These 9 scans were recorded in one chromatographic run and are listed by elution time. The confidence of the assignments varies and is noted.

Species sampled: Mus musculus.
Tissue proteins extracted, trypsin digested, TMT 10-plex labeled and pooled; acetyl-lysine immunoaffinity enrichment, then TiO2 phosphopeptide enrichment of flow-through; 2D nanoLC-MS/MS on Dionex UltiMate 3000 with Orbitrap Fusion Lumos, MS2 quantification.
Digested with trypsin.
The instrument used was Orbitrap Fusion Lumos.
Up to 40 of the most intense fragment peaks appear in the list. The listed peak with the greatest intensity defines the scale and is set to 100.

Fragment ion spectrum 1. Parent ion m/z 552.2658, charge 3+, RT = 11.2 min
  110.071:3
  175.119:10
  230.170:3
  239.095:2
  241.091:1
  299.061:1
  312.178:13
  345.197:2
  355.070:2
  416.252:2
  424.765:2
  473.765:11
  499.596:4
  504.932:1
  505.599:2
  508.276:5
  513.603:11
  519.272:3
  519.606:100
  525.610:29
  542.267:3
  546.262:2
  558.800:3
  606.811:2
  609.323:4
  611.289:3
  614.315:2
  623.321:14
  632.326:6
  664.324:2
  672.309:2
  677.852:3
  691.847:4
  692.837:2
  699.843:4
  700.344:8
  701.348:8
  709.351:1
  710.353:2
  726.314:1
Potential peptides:
  (tmt)-DK(tmt)EDS(ph)TEHR [confident]
Modifications: a TMT 6/10/11-plex tag on the N-terminus, a TMT 6/10/11-plex tag on K2 and phosphorylation on S5 | Bonds covered: 6 of 8 | Protein: Histidine-rich calcium-binding protein (Hrc, Q9WVE4) | Taxon: Mus musculus
Fragment matches:
| m/z | ion |
|---|---|
| 519.606 | precursor-H3PO4+++ |
| 623.321 | b(7)-H3PO4++ |
| 312.178 | y(2)+ |
| 473.765 | b(4)++ |
| 175.119 | y(1)+ |
| 508.276 | b(5)-H3PO4++ |
| 691.847 | b(8)-H3PO4++ |
| 611.289 | y(5)-H3PO4+ |
| 110.071 | immonium H |
| 230.170 | intact tag |
| 558.800 | b(6)-H3PO4++ |
| 542.267 | y(4)+ |
| 606.811 | y(8)-H3PO4++ |
| 546.262 | precursor-H2O+++ |
| 345.197 | b(1)+ |
| 672.309 | b(7)++ |
| 416.252 | b(3)++ |
| 726.314 | y(6)-H3PO4+ |

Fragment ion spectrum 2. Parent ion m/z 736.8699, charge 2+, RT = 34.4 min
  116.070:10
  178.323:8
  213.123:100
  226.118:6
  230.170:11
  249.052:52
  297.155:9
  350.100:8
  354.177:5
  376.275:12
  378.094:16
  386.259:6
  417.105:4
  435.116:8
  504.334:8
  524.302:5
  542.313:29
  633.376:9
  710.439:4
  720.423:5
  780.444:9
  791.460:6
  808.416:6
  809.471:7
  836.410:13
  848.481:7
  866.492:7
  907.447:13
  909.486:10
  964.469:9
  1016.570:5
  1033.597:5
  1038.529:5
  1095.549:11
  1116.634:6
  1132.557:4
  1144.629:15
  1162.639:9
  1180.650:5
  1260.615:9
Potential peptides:
  (tmt)-GVSS(ph)PVAGPAQPP [fairly confident]
  (tmt)-GVS(ph)SPVAGPAQPP [doubtful]
Localization is not certain.
Modifications: a TMT 6/10/11-plex tag on the N-terminus and phosphorylation on S4 | Bonds covered: 7 of 12 | Protein: Synaptopodin-2 (Synpo2, Q91YE8) | Taxon: Mus musculus
Fragment matches (top candidate):
| m/z | ion |
|---|---|
| 213.123 | y(2)+ |
| 542.313 | b(4)-H3PO4+ |
| 836.410 | b(6)+ |
| 907.447 | b(7)+ |
| 230.170 | intact tag |
| 116.070 | y(1)+ |
| 1162.639 | b(11)-H3PO4+ |
| 297.155 | int(PAQ) |
| 1260.615 | b(11)+ |
| 964.469 | b(8)+ |
| 866.492 | b(8)-H3PO4+ |
| 809.471 | b(7)-H3PO4+ |
| 808.416 | a(6)+ |
| 386.259 | b(2)+ |
| 226.118 | int(QP) |
| 354.177 | int(GPAQ) |
| 1132.557 | b(10)+ |

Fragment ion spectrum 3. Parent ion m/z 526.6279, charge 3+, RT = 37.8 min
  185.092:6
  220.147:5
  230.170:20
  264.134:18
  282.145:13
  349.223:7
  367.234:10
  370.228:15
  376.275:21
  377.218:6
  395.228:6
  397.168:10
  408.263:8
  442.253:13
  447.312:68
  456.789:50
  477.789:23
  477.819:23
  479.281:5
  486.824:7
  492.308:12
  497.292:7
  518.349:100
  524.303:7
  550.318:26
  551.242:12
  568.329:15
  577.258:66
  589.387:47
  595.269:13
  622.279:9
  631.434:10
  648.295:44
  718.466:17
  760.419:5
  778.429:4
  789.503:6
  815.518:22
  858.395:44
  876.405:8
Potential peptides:
  (tmt)-S(ph)PTPPSIAAK(tmt)A [confident]
Modifications: a TMT 6/10/11-plex tag on the N-terminus, phosphorylation on S1 and a TMT 6/10/11-plex tag on K10 | Bonds covered: 7 of 10 | Protein: Titin (Ttn, A2ASS6) | Taxon: Mus musculus
Fragment matches:
| m/z | ion |
|---|---|
| 518.349 | y(3)+ |
| 447.312 | y(2)+ |
| 577.258 | b(3)-H2O+ |
| 589.387 | y(4)+ |
| 858.395 | b(6)-H2O+ |
| 230.170 | intact tag |
| 264.134 | int(PPS-H2O) |
| 282.145 | int(PPS) |
| 595.269 | b(3)+ |
| 492.308 | y(8)++ |
| 397.168 | b(1)+ |
| 876.405 | b(6)+ |
| 497.292 | b(3)-H3PO4+ |
| 395.228 | int(PPSI) |
| 789.503 | y(6)+ |
| 185.092 | int(PS) |
| 778.429 | b(6)-H3PO4+ |

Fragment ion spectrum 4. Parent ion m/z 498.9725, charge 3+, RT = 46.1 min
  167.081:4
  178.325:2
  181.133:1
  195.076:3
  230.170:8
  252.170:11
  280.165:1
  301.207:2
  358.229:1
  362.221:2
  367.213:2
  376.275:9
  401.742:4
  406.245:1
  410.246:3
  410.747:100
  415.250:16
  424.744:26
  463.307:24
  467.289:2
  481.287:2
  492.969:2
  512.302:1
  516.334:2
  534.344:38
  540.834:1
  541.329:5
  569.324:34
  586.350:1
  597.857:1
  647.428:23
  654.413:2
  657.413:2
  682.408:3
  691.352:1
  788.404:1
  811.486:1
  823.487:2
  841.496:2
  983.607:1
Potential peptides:
  (tmt)-AGGPGIS(-h2o)PLASK(tmt) [fairly confident]
Modifications: a TMT 6/10/11-plex tag on the N-terminus, dehydration on S7 and a TMT 6/10/11-plex tag on K12 | Bonds covered: 10 of 11 | Protein: Obscurin (Obscn, A2AAJ9) | Taxon: Mus musculus
Fragment matches:
| m/z | ion |
|---|---|
| 534.344 | y(3)+ |
| 569.324 | b(5)+ |
| 463.307 | y(2)+ |
| 647.428 | y(4)+ |
| 415.250 | b(3)+ |
| 376.275 | y(1)+ |
| 230.170 | intact tag |
| 541.329 | a(5)+ |
| 167.081 | int(S(-h2o)P) |
| 682.408 | b(6)+ |
| 654.413 | a(6)+ |
| 301.207 | b(1)+ |
| 492.969 | precursor-H2O+++ |
| 516.334 | y(3)-H2O+ |
| 512.302 | b(4)+ |
| 358.229 | b(2)+ |
| 983.607 | y(8)+ |
| 280.165 | int(IS(-h2o)P) |
| 597.857 | y(11)++ |
| 540.834 | y(9)++ |

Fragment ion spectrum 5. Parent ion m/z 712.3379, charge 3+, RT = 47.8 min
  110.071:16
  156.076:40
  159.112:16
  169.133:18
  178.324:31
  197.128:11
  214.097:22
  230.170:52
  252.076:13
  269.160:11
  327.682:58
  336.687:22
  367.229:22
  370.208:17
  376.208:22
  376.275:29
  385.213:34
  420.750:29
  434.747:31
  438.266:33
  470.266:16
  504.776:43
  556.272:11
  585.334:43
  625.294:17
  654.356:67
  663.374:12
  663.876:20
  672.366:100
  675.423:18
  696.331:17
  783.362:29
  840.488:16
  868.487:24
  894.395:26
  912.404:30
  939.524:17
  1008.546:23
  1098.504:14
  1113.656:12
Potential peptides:
  (tmt)-HAFSPVASVESAS(ph)GETLH [fairly confident]
  (tmt)-HAFSPVASVES(ph)ASGETLH [doubtful]
Localization is not certain.
Modifications: a TMT 6/10/11-plex tag on the N-terminus and phosphorylation on S13 | Bonds covered: 11 of 17 | Protein: Alpha-2-HS-glycoprotein (Ahsg, P29699) | Taxon: Mus musculus
Fragment matches (top candidate):
| m/z | ion |
|---|---|
| 672.366 | b(4)+ |
| 654.356 | b(4)-H2O+ |
| 327.682 | b(4)-H2O++ |
| 230.170 | intact tag |
| 585.334 | b(3)+ |
| 504.776 | b(8)-H2O++ |
| 156.076 | y(1)+ |
| 385.213 | b(5)++ |
| 438.266 | b(2)+ |
| 434.747 | b(6)++ |
| 912.404 | y(9)-H3PO4+ |
| 783.362 | y(8)-H3PO4+ |
| 868.487 | b(6)+ |
| 1008.546 | b(8)-H2O+ |
| 336.687 | b(4)++ |
| 367.229 | b(1)+ |
| 376.208 | b(5)-H2O++ |
| 169.133 | int(PV-CO) |
| 370.208 | y(3)+ |
| 939.524 | b(7)+ |
| 696.331 | y(7)-H3PO4+ |
| 625.294 | y(6)-H3PO4+ |
| 470.266 | b(7)++ |
| 840.488 | a(6)+ |
| 110.071 | immonium H |
| 1098.504 | y(11)-H3PO4+ |
| 269.160 | y(2)+ |
| 556.272 | y(5)+ |
| 197.128 | int(PV) |

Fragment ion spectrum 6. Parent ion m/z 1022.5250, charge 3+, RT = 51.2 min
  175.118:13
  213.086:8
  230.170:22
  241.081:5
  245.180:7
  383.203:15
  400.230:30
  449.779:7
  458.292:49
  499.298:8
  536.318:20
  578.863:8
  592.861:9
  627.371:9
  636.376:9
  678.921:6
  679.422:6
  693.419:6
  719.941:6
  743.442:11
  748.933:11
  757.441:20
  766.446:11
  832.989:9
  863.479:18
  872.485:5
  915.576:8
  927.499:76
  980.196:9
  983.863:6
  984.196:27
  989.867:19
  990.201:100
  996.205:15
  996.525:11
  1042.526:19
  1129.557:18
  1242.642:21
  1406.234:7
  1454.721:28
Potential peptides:
  (tmt)-RGK(tmt)DSS(ph)ISLEPDLSNGGSNIVPQR via the M+1 peak [tentative]
  (tmt)-RGK(tmt)DS(ph)SISLEPDLSNGGSNIVPQR via the M+1 peak [doubtful]
  (tmt)-RGK(tmt)DSSISLEPDLS(ph)N(deam)GGSNIVPQR [doubtful]
Protein: Cardiomyopathy-associated protein 5 (Cmya5, Q70KF4) | Taxon: Mus musculus
Fragment matches (top candidate):
| m/z | ion |
|---|---|
| 927.499 | y(9)+ |
| 458.292 | b(4)++ |
| 400.230 | y(3)+ |
| 230.170 | intact tag |
| 536.318 | b(6)-H3PO4++ |
| 757.441 | b(10)-H3PO4++ |
| 863.479 | b(12)-H3PO4++ |
| 383.203 | y(3)-NH3+ |
| 175.118 | y(1)+ |
| 636.376 | b(8)-H3PO4++ |
| 592.861 | b(7)-H3PO4++ |
| 213.086 | int(PD) |
| 499.298 | y(4)+ |
| 915.576 | b(4)+ |
| 449.779 | b(4)-NH3++ |

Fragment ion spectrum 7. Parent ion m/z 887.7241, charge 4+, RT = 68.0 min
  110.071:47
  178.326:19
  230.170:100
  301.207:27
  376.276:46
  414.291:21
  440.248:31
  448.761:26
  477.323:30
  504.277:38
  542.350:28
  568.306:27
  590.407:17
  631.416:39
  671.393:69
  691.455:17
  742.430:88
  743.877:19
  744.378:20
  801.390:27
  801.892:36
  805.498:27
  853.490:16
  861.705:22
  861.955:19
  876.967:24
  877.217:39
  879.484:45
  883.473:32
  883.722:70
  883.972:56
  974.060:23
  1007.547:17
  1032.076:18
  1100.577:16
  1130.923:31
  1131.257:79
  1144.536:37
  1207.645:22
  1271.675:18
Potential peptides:
  (tmt)-ALQEAHQQTLDDLQAEEDK(tmt)VNTLTK(tmt) with a sodium ion in place of a proton (+21.982 Da); the site is not settled [fairly confident]
Fragment matches:
| m/z | ion |
|---|---|
| 230.170 | intact tag |
| 742.430 | b(5)+ |
| 883.722 | precursor-NH3++++ isotope |
| 671.393 | b(4)+ |
| 883.972 | precursor-NH3++++ 2nd isotope |
| 110.071 | immonium H |
| 376.276 | y(1)+ |
| 879.484 | b(6)+ |
| 631.416 | y(7)++ |
| 504.277 | b(7)++ |
| 801.892 | b(12)++ isotope |
| 883.473 | precursor-NH3++++ |
| 440.248 | b(6)++ |
| 477.323 | y(2)+ |
| 542.350 | b(3)+ |
| 568.306 | b(8)++ |
| 801.390 | b(12)++ |
| 301.207 | b(1)+ |
| 805.498 | y(5)+ |
| 974.060 | y(13)++ |
| 414.291 | b(2)+ |
| 744.378 | b(11)++ isotope |
| 743.877 | b(11)++ |
| 1007.547 | b(7)+ |
| 691.455 | y(4)+ |
| 590.407 | y(3)+ |
| 853.490 | y(11)++ |

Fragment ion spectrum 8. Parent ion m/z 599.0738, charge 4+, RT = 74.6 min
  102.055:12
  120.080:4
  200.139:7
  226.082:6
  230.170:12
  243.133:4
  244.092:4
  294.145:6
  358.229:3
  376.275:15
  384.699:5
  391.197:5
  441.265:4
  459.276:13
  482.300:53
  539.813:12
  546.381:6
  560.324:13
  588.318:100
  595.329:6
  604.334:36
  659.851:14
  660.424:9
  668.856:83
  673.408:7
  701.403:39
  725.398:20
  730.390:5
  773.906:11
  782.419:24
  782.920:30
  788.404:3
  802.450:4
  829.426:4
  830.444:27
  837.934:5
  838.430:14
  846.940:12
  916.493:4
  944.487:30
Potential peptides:
  (tmt)-AGTQ(deam)IENIEEDFRNGLK(tmt) [confident]
Modifications: a TMT 6/10/11-plex tag on the N-terminus, deamidation on Q4 and a TMT 6/10/11-plex tag on K17 | Bonds covered: 13 of 16
Fragment matches:
| m/z | ion |
|---|---|
| 588.318 | b(4)+ |
| 668.856 | y(9)++ |
| 482.300 | y(6)++ |
| 701.403 | b(5)+ |
| 604.334 | y(8)++ |
| 782.920 | y(11)++ isotope |
| 944.487 | b(7)+ |
| 830.444 | b(6)+ |
| 782.419 | y(11)++ |
| 725.398 | y(10)++ |
| 376.275 | y(1)+ |
| 659.851 | y(9)-H2O++ |
| 838.430 | y(12)-NH3++ |
| 459.276 | b(3)+ |
| 560.324 | a(4)+ |
| 102.055 | immonium E |
| 539.813 | y(7)++ |
| 846.940 | y(12)++ |
| 230.170 | intact tag |
| 773.906 | y(11)-NH3++ |
| 660.424 | y(4)+ |
| 673.408 | a(5)+ |
| 226.082 | int(EN-H2O) |
| 546.381 | y(3)+ |
| 595.329 | y(8)-H2O++ |
| 837.934 | y(12)-H2O++ |
| 441.265 | b(3)-H2O+ |
| 243.133 | int(Q(deam)I) |
| 244.092 | int(EN) |
| 802.450 | a(6)+ |
| 916.493 | a(7)+ |
| 120.080 | immonium F |
| 358.229 | b(2)+ |

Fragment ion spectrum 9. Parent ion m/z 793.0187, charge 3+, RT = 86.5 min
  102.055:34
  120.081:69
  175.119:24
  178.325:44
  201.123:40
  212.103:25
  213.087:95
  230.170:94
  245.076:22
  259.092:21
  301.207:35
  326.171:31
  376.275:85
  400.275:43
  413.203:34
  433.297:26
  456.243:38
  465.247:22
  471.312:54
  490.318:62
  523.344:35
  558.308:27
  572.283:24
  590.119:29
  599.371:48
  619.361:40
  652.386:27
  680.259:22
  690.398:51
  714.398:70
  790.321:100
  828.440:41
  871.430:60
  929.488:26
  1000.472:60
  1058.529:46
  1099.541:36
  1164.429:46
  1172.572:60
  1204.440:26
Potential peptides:
  (tmt)-STEY(ph)PC(mmts)AGLVEGLEYSFR via the M+1 peak [fairly confident]
Modifications: a TMT 6/10/11-plex tag on the N-terminus, phosphorylation on Y4 and methylthio (MMTS) blocking on C6 | Bonds covered: 7 of 17 | Protein: Titin (Ttn, A2ASS6) | Taxon: Mus musculus
Fragment matches:
| m/z | ion |
|---|---|
| 790.321 | b(4)+ |
| 230.170 | intact tag |
| 120.081 | immonium F |
| 1000.472 | y(8)+ |
| 871.430 | y(7)+ |
| 1164.429 | b(8)+ |
| 1099.541 | y(9)+ |
| 102.055 | immonium E |
| 572.283 | y(4)+ |
| 175.119 | y(1)+ |